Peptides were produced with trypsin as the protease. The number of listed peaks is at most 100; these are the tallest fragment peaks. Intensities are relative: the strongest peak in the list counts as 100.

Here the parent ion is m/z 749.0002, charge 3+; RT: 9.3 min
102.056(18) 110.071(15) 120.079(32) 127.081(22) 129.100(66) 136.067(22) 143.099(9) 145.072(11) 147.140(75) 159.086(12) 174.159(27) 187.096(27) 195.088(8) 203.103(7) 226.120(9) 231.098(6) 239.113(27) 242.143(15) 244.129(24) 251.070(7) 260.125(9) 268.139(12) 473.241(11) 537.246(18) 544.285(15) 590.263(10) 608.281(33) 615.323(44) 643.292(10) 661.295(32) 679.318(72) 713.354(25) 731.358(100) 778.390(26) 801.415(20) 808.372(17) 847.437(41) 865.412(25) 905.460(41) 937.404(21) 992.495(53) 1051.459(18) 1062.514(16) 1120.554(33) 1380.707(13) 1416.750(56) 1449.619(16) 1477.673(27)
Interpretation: THSTYAFENNTNSVAASQM[Oxidation]R [0.90] or THSTYAFESNTNNVAASQM[Oxidation]R [0.05]
Modifications: oxidation on M19 | Formula: C92H141N29O35S | Calculated monoisotopic mass: 2243.9866 Da | Mass error: -3.5 ppm | Cleavages seen: 11 of 19 | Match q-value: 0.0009 | Neutral mass: 2243.979 Da
Annotation, assuming the first: y4+ 537.25, y5+ 608.28, y6+ 679.32, y7+ 778.39, y8+ 865.41, b2+ 239.11, b5+ 590.26, b6+ 661.30, b7+ 808.37, b8+ 937.40, b9+ 1051.46, y4-H2O++ 260.13, y5-CH4SO+ 544.29, y6-CH4SO+ 615.32, y10-H2O+ 1062.51, b6-H2O+ 643.29, b13-H2O+ 1449.62, Imm-E 102.06, Imm-H 110.07, Imm-F 120.08